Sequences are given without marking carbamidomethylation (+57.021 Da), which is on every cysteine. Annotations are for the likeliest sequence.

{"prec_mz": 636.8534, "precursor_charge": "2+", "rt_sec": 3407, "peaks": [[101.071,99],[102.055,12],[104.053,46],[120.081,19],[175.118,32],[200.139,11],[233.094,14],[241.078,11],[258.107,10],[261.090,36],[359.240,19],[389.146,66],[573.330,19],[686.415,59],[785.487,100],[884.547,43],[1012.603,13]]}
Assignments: 175.118 y1 +R, 359.240 y3 +AI, 573.330 y5 +VD, 686.415 y6 +I, 785.487 y7 +V, 884.547 y8 +V, 1012.603 y9 +Q, 261.090 b2 +ME, 389.146 b3 +Q, 233.094 a2, 258.107 int(EQ), 101.071 immonium Q, 102.055 immonium E, 104.053 immonium M
Match: MEQVVIVDAIR
Confidence in the match: 99%
Modified residues: none | Monoisotopic mass: 1271.6908 Da | Precursor error: +1.2 ppm | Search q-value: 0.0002 | From protein: 3-ketoacyl-CoA thiolase (fadA, Q8X8J4) | Location: 1-11 | Organism: Escherichia coli | Stretches of unproven order: M1-E2, V7-D8, A9-I10

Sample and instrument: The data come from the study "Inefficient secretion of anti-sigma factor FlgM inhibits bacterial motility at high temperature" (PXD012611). The sample was taken from Escherichia coli. Sample conditions: run type: fraction series; material: cells; pool: peptides of all growth temperatures (37°C and 42°C); extract: high pH reversed-phase peptide fraction. Cleavage enzyme: trypsin. Data acquired on Q Exactive.